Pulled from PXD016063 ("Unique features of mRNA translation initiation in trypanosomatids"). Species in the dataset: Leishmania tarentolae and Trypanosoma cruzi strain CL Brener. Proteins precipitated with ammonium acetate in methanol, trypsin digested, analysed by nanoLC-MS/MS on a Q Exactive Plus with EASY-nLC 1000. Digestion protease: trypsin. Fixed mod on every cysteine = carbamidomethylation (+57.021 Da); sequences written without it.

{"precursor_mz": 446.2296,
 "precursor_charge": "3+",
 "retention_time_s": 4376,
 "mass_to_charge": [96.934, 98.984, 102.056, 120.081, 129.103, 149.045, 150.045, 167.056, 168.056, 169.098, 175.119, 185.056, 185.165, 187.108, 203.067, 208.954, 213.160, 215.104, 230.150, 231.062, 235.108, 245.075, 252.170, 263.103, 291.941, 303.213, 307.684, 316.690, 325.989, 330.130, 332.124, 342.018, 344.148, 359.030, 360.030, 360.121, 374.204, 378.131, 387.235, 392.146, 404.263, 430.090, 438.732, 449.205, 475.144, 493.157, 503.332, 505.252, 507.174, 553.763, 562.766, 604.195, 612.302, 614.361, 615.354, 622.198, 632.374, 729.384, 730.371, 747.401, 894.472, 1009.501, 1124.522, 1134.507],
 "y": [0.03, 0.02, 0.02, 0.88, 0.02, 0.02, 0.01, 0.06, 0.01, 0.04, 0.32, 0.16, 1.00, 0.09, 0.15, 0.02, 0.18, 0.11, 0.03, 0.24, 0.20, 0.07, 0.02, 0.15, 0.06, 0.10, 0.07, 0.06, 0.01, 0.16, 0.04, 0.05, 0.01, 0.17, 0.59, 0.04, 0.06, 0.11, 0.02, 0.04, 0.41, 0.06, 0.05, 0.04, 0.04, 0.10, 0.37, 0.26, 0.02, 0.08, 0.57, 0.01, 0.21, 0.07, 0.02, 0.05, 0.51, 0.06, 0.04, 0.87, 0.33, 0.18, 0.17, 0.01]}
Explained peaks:
imm E: 102.056
imm F: 120.081
y1+: 175.119
a2+: 185.165
VD-CO internal: 187.108
DD-CO internal: 203.067
b2+: 213.160
VD internal: 215.104
TK internal: 230.150
DD internal: 231.062
DF-CO internal: 235.108
DE internal: 245.075
y4++: 252.170
DF internal: 263.103
y2+: 303.213
y5-H2O++: 307.684
y5++: 316.690
VDD internal: 330.130
DEV internal: 344.148
y6++: 374.204
DDF internal: 378.131
y3-NH3+: 387.235
FDE internal: 392.146
y3+: 404.263
y7-H2O++: 438.732
DDFD internal: 493.157
y4+: 503.332
y8++: 505.252
DFDE internal: 507.174
y9-H2O++: 553.763
y9++: 562.766
y10++: 612.302
y5-H2O+: 614.361
y5-NH3+: 615.354
y5+: 632.374
y6-H2O+: 729.384
y6-NH3+: 730.371
y6+: 747.401
y7+: 894.472
y8+: 1009.501
y9+: 1124.522
Rank 1: IVDDFDEVTKR
Certainty: high
Molecular formula: C58H93N15O21; Bond coverage: 10 of 10; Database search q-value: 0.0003; Precursor neutral mass: 1335.667 Da; Order taken from the database: none